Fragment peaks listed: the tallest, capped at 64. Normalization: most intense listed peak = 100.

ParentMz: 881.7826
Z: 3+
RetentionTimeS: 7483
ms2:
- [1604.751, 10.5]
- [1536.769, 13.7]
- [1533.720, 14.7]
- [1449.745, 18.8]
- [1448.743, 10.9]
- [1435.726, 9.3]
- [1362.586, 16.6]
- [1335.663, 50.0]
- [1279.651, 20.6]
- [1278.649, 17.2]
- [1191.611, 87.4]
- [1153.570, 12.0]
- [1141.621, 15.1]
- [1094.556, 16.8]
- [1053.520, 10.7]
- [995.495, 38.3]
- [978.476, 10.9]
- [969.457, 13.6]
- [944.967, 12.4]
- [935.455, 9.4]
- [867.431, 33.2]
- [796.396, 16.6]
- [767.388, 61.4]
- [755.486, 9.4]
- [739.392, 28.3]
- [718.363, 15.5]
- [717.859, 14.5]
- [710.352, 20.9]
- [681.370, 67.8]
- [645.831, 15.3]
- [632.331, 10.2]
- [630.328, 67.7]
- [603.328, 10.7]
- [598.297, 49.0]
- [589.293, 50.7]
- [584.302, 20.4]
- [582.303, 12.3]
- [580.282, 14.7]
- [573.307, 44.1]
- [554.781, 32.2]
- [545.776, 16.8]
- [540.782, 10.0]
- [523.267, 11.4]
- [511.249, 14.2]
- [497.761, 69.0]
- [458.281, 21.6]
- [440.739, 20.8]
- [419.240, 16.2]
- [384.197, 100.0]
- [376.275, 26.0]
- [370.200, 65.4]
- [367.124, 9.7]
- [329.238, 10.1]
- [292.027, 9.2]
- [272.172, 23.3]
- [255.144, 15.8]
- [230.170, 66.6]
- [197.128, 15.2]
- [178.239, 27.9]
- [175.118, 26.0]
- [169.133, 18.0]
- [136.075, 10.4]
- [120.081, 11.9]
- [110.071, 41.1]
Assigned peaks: y1 +R (175.12), y2 +P (272.17), y3 +F (419.24), y4 +Y (582.30), y5 +V (681.37), y6 +D (796.40), y7 +A (867.43), y8 +Q (995.50), y9 +V (1094.56), y10 +P (1191.61), y11 +S (1278.65), y12 +G (1335.66), y13 +L (1448.74), b2 +(tmt)-LD (458.28), b3 +D (573.31), b4 +G (630.33), b5 +H (767.39), b5++ (384.20), b6++ +L (440.74), b7++ +N (497.76), b8++ +N (554.78), b9++ +S (598.30), y2-NH3 (255.14), b8-H2O++ (545.78), b9-H2O++ (589.29), b10-H2O++ (645.83), b12-H2O++ (717.86), a5 (739.39), internal PV-CO (169.13), internal PV (197.13), internal PVQAD (511.25), immonium H (110.07), immonium F (120.08), immonium Y (136.08), whole tag (230.17), b12-H2O++ isotope (718.36), y11 isotope (1279.65), y13 isotope (1449.75)
Sequences that fit:
#1 (tmt)-LDDGHLNNSLGSPVQADVYFPR 99%
PTMs: a TMT 6/10/11-plex tag on the N-terminus
Mass error: -1.2 ppm
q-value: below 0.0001
Order not shown by the fragments: L1-D2

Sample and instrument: In terms of species, the sample is from Felis catus. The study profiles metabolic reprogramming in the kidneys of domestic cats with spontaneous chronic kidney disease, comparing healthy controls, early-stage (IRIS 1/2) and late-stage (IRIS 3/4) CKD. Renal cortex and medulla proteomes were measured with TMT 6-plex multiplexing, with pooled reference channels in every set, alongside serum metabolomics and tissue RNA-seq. Conditions of this sample: material: kidney cortex. Digestion protease: trypsin. Mass spectrometer used: Orbitrap Fusion Lumos.